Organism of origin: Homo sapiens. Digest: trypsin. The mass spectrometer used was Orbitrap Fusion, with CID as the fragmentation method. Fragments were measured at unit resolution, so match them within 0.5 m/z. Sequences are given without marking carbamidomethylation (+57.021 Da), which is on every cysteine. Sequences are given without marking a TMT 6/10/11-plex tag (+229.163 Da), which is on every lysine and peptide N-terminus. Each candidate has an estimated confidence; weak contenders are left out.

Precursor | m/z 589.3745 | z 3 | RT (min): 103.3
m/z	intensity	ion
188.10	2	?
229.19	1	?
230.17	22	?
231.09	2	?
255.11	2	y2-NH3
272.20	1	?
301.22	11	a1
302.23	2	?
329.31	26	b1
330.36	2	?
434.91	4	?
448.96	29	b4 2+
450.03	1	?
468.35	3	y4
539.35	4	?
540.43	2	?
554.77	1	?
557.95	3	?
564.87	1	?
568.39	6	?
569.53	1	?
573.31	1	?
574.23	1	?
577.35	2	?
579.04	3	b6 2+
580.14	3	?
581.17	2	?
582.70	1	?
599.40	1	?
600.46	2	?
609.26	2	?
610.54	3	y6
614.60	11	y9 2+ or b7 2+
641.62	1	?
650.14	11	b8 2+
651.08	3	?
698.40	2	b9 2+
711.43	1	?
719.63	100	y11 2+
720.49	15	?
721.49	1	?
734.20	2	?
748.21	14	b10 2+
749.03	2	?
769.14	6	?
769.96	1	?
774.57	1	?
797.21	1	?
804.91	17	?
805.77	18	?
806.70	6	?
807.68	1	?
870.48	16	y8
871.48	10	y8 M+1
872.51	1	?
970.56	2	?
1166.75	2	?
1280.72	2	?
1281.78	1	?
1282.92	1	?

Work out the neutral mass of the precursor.
Applying (m/z − 1.00728) × 3 yields 1765.102 Da.

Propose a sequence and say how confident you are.
VPLKPYAAPVPR
Chance of being right: 99%

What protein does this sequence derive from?
Misshapen-like kinase 1 (MINK1, Q8N4C8), residues 587 to 598.

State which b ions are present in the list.
b1, b4, b6, b8, b9 and b10.

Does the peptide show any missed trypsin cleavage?
Missed cleavages: none.